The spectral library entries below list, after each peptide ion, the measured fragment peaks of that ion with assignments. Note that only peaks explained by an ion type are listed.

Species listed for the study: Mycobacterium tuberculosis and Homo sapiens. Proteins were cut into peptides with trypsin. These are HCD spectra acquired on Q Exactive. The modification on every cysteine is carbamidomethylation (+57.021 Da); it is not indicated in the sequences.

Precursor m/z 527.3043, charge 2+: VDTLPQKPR
101.0711 19 imm Q
158.0917 22 y1-NH3
175.1185 72 y1
215.1017 29 b2
298.1395 19 b3-H2O
313.1914 22 y5 2+
316.1499 20 b3
625.3767 100 y5
Posterior probability: 95%